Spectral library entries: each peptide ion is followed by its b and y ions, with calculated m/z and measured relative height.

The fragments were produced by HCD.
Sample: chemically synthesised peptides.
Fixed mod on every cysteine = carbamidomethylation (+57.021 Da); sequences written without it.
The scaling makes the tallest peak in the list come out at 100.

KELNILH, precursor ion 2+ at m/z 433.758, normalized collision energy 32
156.077	100	y1
258.145	4	b2
269.161	23	y2
371.229	6	b3
382.245	3	y3
485.272	5	b4
496.288	4	y4
598.356	9	b5
609.372	11	y5
711.440	3	b6
738.414	10	y6

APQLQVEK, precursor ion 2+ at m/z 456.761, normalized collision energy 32
147.113	15	y1
169.097	10	b2
276.155	10	y2
297.156	4	b3
375.224	12	y3
410.240	2	b4
421.243	100	y7++
503.282	10	y4
538.298	3	b5
616.366	38	y5
637.367	2	b6
744.425	39	y6
841.478	10	y7

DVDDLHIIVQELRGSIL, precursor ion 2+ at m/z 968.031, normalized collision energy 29
132.102	14	y1
215.103	9	b2
245.186	12	y2
330.130	5	b3
445.157	24	b4
545.341	7	y5
558.241	7	b5
658.425	20	y6
689.414	40	y12++
695.299	66	b6
745.956	17	y13++
773.915	19	b13++
787.467	17	y7
802.426	8	b14++
803.470	8	y14++
808.384	60	b7
845.942	32	b15++
860.983	16	y15++
902.484	33	b16++
910.517	18	y16++
915.526	36	y8
921.468	32	b8
1014.594	51	y9
1020.536	19	b9
1127.678	100	y10
1148.595	8	b10
1240.762	46	y11
1377.821	13	y12

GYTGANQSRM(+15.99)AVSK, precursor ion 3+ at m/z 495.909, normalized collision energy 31
147.113	10	y1
221.092	22	b2
234.145	24	y2
322.140	5	b3
333.213	2	y3
397.713	2	y7++
404.250	1	y4
461.742	2	y8++
518.764	14	y9++
551.286	15	y5
554.282	18	y10++
582.793	69	y11++
633.317	100	y12++
794.419	2	y7

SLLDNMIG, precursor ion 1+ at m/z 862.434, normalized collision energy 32
189.123	7	y2
201.123	76	b2
314.207	24	b3
320.164	5	y3
429.234	30	b4
543.277	17	b5
674.318	100	b6
787.402	7	b7